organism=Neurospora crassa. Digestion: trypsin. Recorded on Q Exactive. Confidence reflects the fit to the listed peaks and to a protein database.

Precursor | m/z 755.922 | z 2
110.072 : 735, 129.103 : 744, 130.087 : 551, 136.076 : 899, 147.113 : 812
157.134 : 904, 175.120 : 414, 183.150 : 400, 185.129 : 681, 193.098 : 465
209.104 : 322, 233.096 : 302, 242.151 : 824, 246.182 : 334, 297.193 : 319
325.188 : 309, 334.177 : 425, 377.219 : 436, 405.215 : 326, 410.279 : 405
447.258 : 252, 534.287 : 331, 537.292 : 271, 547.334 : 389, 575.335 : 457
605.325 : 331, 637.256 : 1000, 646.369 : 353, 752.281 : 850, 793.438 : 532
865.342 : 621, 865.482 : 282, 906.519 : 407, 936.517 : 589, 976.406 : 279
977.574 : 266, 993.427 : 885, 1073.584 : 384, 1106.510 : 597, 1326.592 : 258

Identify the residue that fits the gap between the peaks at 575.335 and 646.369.
For a gap of 71.034, the match is alanine (A), with residue mass 71.037.

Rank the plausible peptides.
LGGPIHAFIASSNVK
How sure: 0.99

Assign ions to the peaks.
110.07 Imm-H; 129.10 y1-18; 130.09 y1-17; 147.11 y1; 246.18 y2; 297.19 a4; 325.19 b4; 447.26 y4; 534.29 y5; 537.29 y10(2+); 547.33 a6; 575.34 b6; 605.33 y6; 646.37 b7; 793.44 b8; 865.48 y8; 906.52 b9; 936.52 y9; 1073.58 y10

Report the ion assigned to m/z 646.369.
Assignment for m/z 646.369: b7, i.e. the first 7 residues (LGGPIHA), charge 1+.

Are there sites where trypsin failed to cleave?
No site was missed.